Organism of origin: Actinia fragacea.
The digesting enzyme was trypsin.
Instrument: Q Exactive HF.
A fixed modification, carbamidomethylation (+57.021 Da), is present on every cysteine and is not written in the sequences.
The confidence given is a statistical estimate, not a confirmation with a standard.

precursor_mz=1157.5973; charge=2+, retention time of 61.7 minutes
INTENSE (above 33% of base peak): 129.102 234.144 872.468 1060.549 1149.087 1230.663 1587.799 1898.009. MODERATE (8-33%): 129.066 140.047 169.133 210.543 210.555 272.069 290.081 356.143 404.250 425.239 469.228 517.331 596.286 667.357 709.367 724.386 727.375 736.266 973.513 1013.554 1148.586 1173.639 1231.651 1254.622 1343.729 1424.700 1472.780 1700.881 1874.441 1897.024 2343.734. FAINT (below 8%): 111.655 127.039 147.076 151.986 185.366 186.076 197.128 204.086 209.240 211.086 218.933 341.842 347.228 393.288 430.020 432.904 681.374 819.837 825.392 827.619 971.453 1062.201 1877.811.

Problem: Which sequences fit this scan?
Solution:
#1 ECKPVIDELGISTPEELGISK	99%

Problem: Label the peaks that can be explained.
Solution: 129.102: y1-H2O; 1060.549: y10; 872.468: y8; 1149.087: precursor-NH3²⁺; 1230.663: y12; 234.144: y2; 1587.799: y15; 1148.586: precursor-H2O²⁺; 290.081: b2; 1897.024: y18; 404.250: y4; 1472.780: y14; 1343.729: y13; 973.513: y9; 1700.881: y16; 517.331: y5; 272.069: b2-H2O; 169.133: int(PV-CO); 356.143: int(PEE); 1173.639: y11; 727.375: b6; 709.367: b6-H2O; 1254.622: b11; 425.239: int(PVID); 1424.700: b13-H2O; 469.228: int(PEEL); 596.286: b5-H2O; 197.128: int(PV); 825.392: b7-NH3; 971.453: b8; 347.228: y3

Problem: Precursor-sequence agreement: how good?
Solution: The m/z calculates to 1157.5960, so the error is +1.2 ppm.

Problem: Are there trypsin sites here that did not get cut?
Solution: Missed sites: 0.

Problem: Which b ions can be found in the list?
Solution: b2, b6, b8 and b11.